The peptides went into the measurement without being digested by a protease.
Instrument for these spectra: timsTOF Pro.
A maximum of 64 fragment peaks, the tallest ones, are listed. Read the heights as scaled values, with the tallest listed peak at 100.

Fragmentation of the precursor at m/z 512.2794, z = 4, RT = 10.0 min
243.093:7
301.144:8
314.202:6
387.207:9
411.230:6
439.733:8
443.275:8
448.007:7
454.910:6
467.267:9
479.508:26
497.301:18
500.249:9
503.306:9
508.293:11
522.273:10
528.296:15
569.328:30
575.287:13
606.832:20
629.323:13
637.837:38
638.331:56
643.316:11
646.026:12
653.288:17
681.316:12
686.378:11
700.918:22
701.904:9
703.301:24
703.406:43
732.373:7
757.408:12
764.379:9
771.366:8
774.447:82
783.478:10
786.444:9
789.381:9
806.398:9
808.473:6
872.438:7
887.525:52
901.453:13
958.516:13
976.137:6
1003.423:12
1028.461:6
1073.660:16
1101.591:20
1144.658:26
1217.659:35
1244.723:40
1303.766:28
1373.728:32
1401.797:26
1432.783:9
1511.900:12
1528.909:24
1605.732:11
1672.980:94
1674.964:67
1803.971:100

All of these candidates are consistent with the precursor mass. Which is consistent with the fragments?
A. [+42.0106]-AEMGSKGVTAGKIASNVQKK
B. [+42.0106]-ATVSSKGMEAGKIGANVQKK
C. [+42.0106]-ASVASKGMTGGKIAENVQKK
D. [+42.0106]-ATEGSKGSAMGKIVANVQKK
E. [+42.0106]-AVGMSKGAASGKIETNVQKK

A, [+42.0106]-AEMGSKGVTAGKIASNVQKK. The number of matched b and y ions is 10 for A, 0 for B, 0 for C, 0 for D and 1 for E.

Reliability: 99%
Fragment matches: 703.41: y6; 774.45: y7; 887.53: y8; 1244.72: y12; 700.92: y14++; 1528.91: y15; 808.47: y16++; 1672.98: y17; 1803.97: y18; 243.09: b2; 703.30: b7; 686.38: y6-NH3; 757.41: y7-NH3; 1511.90: y15-NH3; 958.52: y19-NH3++; 764.38: b16-NH3++